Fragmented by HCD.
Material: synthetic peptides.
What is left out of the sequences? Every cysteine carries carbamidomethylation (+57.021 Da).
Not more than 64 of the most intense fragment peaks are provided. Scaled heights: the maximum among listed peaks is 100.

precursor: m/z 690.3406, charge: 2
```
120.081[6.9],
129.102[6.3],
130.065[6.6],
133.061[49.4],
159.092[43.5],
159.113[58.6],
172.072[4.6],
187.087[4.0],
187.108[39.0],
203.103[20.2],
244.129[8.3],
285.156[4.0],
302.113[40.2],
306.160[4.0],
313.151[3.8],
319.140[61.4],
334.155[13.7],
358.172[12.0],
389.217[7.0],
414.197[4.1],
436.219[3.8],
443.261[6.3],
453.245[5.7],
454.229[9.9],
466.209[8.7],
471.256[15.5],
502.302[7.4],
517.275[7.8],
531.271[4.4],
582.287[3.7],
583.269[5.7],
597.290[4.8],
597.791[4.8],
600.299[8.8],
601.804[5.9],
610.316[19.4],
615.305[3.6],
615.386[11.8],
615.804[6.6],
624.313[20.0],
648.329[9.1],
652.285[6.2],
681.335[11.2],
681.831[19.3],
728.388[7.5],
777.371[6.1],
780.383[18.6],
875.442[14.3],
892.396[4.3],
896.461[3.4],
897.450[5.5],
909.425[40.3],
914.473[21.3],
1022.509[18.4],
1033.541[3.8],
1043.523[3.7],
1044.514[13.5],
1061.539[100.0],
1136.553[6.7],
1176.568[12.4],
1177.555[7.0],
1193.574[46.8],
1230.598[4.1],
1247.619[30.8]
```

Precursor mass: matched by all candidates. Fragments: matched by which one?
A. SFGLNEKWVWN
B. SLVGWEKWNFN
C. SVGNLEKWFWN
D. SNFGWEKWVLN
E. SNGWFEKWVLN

C fits best.

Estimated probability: 99%
Marked peaks: 120.081 immonium F, 133.061 y1+, 159.092 immonium W, 159.113 a2+, 172.072 int(GN), 187.108 b2+, 244.129 b3+, 285.156 int(GNL), 302.113 y2-NH3+, 306.160 int(WF-CO), 319.140 y2+, 334.155 int(WF), 358.172 b4+, 414.197 int(GNLE), 443.261 a5+, 453.245 b5-H2O+, 454.229 b5-NH3+, 466.209 y3+, 471.256 b5+, 531.271 b9++, 582.287 b6-H2O+, 583.269 b6-NH3+, 597.290 y9++, 597.791 y9++ iso1, 600.299 b6+, 615.305 b10-H2O++, 615.804 b10-NH3++, 624.313 b10++, 648.329 int(KWFW), 652.285 y4+, 681.335 parent-H2O++, 681.831 parent-NH3++, 728.388 b7+, 780.383 y5+, 892.396 y6-NH3+, 896.461 b8-H2O+, 897.450 b8-NH3+, 909.425 y6+, 914.473 b8+, 1022.509 y7+, 1033.541 a9+, 1043.523 b9-H2O+, 1044.514 b9-NH3+, 1061.539 b9+, 1136.553 y8+, 1193.574 y9+, 1230.598 b10-NH3+, 1247.619 b10+